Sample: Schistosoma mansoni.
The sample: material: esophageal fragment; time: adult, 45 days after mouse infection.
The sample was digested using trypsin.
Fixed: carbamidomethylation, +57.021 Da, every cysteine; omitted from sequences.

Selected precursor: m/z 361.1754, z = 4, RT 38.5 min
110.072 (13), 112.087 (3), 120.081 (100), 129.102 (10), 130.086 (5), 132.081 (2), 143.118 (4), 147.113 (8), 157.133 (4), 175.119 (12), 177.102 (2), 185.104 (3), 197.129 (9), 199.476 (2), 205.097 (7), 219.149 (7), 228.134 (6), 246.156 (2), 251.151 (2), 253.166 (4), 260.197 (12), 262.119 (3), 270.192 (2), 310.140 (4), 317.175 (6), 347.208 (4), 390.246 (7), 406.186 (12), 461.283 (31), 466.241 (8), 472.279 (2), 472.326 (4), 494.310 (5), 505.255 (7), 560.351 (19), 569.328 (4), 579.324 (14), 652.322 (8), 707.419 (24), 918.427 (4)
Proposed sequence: TWHVEHFVCAR (near certain)
Formula: C65H92N20O16S | Calculated mass: 1440.6721 Da | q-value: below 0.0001 | Protein match: LIM domain-containing protein (A0A3Q0KRT5) | Location: 242-252 | Observed mass: 1440.672 Da | Order not fixed by the main ion series: T1-V4, E5-H6
Fragment ions: 175.119 (y1), 246.156 (y2), 406.186 (y3), 505.255 (y4), 652.322 (y5), 918.427 (y7), 110.072 (immonium H), 112.087 (immonium R-NH3), 120.081 (immonium F)